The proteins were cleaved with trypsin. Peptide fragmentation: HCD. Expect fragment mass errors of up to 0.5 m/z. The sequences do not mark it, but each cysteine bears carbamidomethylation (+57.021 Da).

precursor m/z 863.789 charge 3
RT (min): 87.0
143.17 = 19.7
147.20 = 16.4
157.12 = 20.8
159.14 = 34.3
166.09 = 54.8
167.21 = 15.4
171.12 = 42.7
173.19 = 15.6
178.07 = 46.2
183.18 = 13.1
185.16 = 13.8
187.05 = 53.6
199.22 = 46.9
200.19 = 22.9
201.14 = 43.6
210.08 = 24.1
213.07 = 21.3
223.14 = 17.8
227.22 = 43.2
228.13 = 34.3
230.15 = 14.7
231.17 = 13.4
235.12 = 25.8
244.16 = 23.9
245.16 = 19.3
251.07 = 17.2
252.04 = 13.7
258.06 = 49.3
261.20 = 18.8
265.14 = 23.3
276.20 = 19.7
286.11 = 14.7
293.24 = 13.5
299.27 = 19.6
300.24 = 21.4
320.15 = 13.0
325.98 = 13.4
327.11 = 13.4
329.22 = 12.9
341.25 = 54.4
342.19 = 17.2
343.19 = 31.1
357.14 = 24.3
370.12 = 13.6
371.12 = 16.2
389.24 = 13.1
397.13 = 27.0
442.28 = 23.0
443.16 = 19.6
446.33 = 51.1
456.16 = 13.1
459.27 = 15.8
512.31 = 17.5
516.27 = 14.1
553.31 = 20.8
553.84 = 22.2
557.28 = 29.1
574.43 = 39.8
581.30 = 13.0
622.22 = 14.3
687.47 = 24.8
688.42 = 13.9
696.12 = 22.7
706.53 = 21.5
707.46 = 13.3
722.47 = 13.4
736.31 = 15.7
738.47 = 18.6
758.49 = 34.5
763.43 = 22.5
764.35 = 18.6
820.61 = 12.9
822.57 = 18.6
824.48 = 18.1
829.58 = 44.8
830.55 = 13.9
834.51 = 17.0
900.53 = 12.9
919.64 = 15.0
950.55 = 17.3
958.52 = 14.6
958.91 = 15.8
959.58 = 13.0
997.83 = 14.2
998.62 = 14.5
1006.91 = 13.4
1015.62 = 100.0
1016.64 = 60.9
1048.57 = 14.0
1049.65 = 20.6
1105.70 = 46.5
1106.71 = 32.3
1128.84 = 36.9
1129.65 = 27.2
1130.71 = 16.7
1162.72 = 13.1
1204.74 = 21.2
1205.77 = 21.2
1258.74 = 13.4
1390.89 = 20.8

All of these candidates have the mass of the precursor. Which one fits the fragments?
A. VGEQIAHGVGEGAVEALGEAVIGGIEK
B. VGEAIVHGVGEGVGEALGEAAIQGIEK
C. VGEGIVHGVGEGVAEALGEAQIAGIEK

Answer: B (VGEAIVHGVGEGVGEALGEAAIQGIEK). Matched b and y ion counts: 10 for A, 24 for B and 16 for C.

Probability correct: 99%
Peak assignments: 147.20 = y1, 157.12 = b2, 276.20 = y2, 329.22 = a4, 389.24 = y3, 446.33 = y4, 574.43 = y5, 687.47 = y6, 696.12 = b15^2+, 706.53 = b7, 722.47 = b16-H2O^2+, 758.49 = y7, 763.43 = b8, 829.58 = y8, 830.55 = y8 isotope, 919.64 = b10, 958.52 = y9, 998.62 = y10-NH3, 1015.62 = y10, 1016.64 = y10 isotope, 1048.57 = b11, 1105.70 = b12, 1106.71 = b12 isotope, 1128.84 = y11, 1129.65 = y11 isotope, 1204.74 = b13